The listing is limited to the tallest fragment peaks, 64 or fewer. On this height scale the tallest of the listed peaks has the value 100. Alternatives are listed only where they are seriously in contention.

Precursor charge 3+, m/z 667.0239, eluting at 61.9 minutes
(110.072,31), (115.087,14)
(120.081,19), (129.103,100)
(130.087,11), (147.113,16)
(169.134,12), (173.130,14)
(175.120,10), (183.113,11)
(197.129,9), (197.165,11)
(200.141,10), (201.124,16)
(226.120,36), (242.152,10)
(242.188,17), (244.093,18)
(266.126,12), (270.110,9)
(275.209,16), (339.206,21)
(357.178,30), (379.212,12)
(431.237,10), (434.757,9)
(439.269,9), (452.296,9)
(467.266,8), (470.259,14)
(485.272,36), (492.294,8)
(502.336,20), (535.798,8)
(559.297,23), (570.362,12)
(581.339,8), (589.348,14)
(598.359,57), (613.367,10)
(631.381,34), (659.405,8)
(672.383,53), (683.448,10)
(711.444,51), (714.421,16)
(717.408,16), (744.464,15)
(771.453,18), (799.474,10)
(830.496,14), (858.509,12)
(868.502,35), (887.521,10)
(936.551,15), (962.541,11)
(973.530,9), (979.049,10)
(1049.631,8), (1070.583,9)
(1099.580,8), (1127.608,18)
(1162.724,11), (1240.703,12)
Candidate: VTAELLFGADNPVIQQQR
Est. probability: 0.90
PTMs: none
Molecular formula: C88H143N25O28
Error: -1.8 ppm
Precursor neutral mass: 1998.050 Da
Residues whose order the peaks leave open: V1-T2, A3-N11
Ions assigned:
- 175.120: y1 +R
- 431.237: y3 +QQ
- 559.297: y4 +Q
- 672.383: y5 +I
- 771.453: y6 +V
- 868.502: y7 +P
- 434.757: y7++
- 201.124: b2 +VT
- 183.113: b2-H2O
- 173.130: a2
- 120.081: F immonium

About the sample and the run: Proteins were proteolysed with trypsin. How were the ions fragmented? By HCD.